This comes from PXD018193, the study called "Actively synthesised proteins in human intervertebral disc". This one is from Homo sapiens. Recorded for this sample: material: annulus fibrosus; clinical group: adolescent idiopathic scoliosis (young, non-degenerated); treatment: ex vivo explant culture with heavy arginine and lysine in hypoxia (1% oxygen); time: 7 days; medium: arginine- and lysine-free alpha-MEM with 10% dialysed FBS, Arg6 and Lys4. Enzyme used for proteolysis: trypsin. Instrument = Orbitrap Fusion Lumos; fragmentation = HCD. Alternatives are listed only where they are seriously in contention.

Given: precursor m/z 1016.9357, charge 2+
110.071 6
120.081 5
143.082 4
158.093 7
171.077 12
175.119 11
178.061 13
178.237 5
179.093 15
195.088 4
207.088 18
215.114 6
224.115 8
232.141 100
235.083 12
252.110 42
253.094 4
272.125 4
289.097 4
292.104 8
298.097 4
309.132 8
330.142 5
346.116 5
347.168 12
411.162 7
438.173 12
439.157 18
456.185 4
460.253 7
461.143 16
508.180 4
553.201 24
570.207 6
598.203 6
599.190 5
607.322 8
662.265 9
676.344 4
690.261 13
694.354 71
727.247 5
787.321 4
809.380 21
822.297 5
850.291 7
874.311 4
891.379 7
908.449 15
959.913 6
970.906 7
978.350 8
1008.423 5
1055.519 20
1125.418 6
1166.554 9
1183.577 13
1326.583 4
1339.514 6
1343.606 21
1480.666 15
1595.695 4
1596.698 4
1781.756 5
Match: (+57.02)-GHGEDHC(+57.02)QFVDSFLDGR (prob. 80%); GH(+57.02)GEDHC(+57.02)QFVDSFLDGR (prob. 5%)
Protein: Target of Nesh-SH3 (ABI3BP, Q7Z7G0) | Location: 1000-1016 | Taxon: Homo sapiens | Neutral mass: 2031.857 Da
Matched peaks (first sequence): y(1) = 175.119; y(2) = 232.141; y(3) = 347.168; y(4) = 460.253; y(5) = 607.322; y(6) = 694.354; y(7) = 809.380; y(8) = 908.449; y(9) = 1055.519; y(10) = 1183.577; y(11) = 1343.606; y(12) = 1480.666; y(13) = 1595.695; y(15) = 1781.756; y(15) 2+ = 891.379; y(16) 2+ = 959.913; b(2) = 252.110; b(3) = 309.132; b(4) = 438.173; b(5) = 553.201; b(6) = 690.261; b(7) = 850.291; b(8) = 978.350; b(9) = 1125.418; b(11) = 1339.514; y(1)-NH3 = 158.093; y(2)-NH3 = 215.114; y(3)-NH3 = 330.142; y(6)-H2O = 676.344; y(10)-NH3 = 1166.554; y(11)-NH3 = 1326.583; a(2) = 224.115; a(6) = 662.265; a(7) = 822.297; prec-NH3 2+ = 1008.423; HG internal = 195.088; DH internal = 253.094; C(+57.02)Q internal = 289.097; HC(+57.02) internal = 298.097; HGED internal = 439.157; imm(H) = 110.071; imm(F) = 120.081; y(13) iso1 = 1596.698